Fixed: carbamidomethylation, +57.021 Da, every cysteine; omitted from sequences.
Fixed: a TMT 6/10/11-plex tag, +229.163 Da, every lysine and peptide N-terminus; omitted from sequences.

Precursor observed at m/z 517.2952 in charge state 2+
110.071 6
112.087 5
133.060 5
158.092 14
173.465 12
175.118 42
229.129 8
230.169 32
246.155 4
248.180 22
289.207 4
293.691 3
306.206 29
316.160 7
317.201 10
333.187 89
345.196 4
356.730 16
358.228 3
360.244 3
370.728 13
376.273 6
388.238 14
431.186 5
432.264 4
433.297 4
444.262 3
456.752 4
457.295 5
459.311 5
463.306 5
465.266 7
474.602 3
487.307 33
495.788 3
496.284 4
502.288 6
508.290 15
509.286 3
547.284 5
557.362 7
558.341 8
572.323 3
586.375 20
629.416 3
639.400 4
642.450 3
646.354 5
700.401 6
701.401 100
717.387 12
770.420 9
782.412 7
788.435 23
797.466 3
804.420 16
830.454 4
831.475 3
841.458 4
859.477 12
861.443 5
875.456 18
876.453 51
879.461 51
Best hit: SAVVDSAR
Probability correct: 0.99
Alternatives: none
Modified residues: only the fixed ones
Formula: C40[13C]4H77N12[15N]O15
Theoretical neutral mass: 1032.5767 Da
Error: -0.8 ppm
Intensity explained: 57%
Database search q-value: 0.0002
Protein: Uncharacterized protein (CTHT_0029570, G0S8E2)
Protein's organism: Chaetomium thermophilum
Precursor neutral mass: 1032.576 Da
Peak identities: 701.401 (b5) | 333.187 (y3) | 175.118 (y1) | 487.307 (b3) | 230.169 (whole tag) | 788.435 (b6) | 586.375 (b4) | 508.290 (parent-H2O++) | 388.238 (b2) | 158.092 (y1-NH3) | 717.387 (y7) | 859.477 (b7) | 317.201 (b1) | 770.420 (b6-H2O) | 229.129 (y2-NH3) | 316.160 (y3-NH3) | 112.087 (immonium R-NH3) | 646.354 (y6) | 547.284 (y5) | 431.186 (y4-NH3) | 459.311 (a3) | 246.155 (y2) | 841.458 (b7-H2O) | 289.207 (a1) | 831.475 (a7) | 360.244 (a2)

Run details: Organism(s): Thermochaetoides thermophila. Sample conditions: strain: CGMCC 3.17990; material: mycelium; medium: CCM medium; time: 3 days growth; temperature: 30, 50 and 55 °C mixed in one TMT set; fraction: 14. The protease here was trypsin. Tandem mass spectra were obtained on Q Exactive Plus by means of HCD fragmentation.